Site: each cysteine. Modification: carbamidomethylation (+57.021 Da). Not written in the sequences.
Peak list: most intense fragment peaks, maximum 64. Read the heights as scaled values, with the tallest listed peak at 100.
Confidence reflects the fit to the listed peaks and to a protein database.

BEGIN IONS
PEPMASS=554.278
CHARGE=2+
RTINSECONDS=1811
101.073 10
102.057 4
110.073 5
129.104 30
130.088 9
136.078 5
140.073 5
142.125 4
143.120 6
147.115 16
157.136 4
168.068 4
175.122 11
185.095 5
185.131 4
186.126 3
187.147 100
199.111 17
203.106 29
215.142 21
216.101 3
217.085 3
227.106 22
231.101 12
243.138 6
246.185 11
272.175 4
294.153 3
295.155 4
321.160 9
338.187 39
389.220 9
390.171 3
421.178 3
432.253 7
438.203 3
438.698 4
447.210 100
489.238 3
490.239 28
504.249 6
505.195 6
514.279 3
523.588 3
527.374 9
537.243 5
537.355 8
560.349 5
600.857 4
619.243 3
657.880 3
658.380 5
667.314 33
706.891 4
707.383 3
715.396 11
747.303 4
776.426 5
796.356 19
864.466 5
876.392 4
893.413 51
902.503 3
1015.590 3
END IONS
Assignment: TIPEYDNQK
Confidence in the match: almost certain, 99%
Chemical formula: C48H74N12O18
Calculated monoisotopic mass: 1106.5244 Da
Intensity explained: 61%
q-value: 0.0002
Observed mass: 1106.541 Da
Peaks accounted for: y1 +K = 147.115, y3 +NQ = 389.220, y4 +D = 504.249, y5 +Y = 667.314, y6 +E = 796.356, y7 +P = 893.413, y7^2+ = 447.210, b2 +TI = 215.142, y1-H2O = 129.104, y1-NH3 = 130.088, y6-NH3^2+ = 390.171, y7-NH3 = 876.392, y7-H2O^2+ = 438.203, y7-NH3^2+ = 438.698, a2 = 187.147, internal-PE-CO = 199.111, internal-PE = 227.106, internal-PEYDN = 619.243, internal-PEYDNQ = 747.303, imm Q = 101.073, imm E = 102.057, imm Y = 136.078
Likely interfering peptide: TEDNGKLDQVKGEVK/3 at m/z 553.97, with b2 = 231.101, y2 = 246.185, y4 = 432.253, y5 = 560.349, y8 = 902.503, y9 = 1015.590

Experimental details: Sample details: material: bacterial cells; medium: meat simulation medium; time: exponential growth phase. Proteins were subjected to digestion with trypsin. Spectra were recorded on Q Exactive HF-X using HCD fragmentation.